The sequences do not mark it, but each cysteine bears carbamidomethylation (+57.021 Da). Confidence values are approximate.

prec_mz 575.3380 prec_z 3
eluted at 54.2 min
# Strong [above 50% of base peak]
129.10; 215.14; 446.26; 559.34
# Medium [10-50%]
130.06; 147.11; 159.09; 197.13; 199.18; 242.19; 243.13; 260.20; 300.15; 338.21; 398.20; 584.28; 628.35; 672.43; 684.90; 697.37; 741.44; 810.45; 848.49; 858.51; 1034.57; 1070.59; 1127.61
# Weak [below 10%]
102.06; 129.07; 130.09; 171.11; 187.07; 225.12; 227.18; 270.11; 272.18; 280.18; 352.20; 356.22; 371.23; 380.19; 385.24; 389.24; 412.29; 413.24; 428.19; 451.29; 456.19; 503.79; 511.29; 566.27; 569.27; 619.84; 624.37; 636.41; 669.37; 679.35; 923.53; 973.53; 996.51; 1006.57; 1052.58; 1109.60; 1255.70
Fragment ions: 147.11 y1 +K, 260.20 y2 +I, 389.24 y3 +E, 446.26 y4 +G, 559.34 y5 +L, 280.18 y5²⁺, 672.43 y6 +I, 858.51 y7 +W, 973.53 y8 +D, 1070.59 y9 +P, 1127.61 y10 +G, 1255.70 y11 +K, 628.35 y11²⁺, 684.90 y12²⁺ +L, 741.44 y13²⁺ +L, 243.13 b2 +EI, 356.22 b3 +L, 1052.58 b9, 129.10 y1-H2O, 130.09 y1-NH3, 242.19 y2-H2O, 371.23 y3-H2O, 1109.60 y10-H2O, 619.84 y11-NH3²⁺, 225.12 b2-H2O, 338.21 b3-H2O, 451.29 b4-H2O, 636.41 b6-H2O, 848.49 b8-H2O, 1034.57 b9-H2O, 102.06 a1, 215.14 a2, 171.11 int(LG), 187.07 int(GE), 199.18 int(IL-CO), 227.18 int(IL), 270.11 int(GPD), 300.15 int(LGE), 398.20 int(KGPD), 412.29 int(LLKG), 413.24 int(ILGE), 456.19 int(GPDW), 159.09 imm. W
Interpretation: EILLKGPDWILGEIK
Estimated probability: 0.99
Could also be: none
Calculated mass: 1722.9920 Da
Intensity explained: 82%
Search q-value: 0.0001
Source protein: NADH dehydrogenase [ubiquinone] flavoprotein 1, mitochondrial (NDUFV1, P49821)
Residues: 67-81
Organism: Homo sapiens

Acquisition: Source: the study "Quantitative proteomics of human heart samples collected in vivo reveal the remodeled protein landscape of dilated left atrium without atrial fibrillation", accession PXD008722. Species of origin: Homo sapiens. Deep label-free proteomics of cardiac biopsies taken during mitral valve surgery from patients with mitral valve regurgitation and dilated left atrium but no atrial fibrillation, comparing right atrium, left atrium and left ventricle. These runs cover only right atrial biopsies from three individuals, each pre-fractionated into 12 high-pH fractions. Experimental condition: material: right atrium biopsy; clinical group: mitral valve regurgitation; fraction: 5. Protease for the digest: trypsin. The mass spectrometer used was Q Exactive, with HCD as the fragmentation method.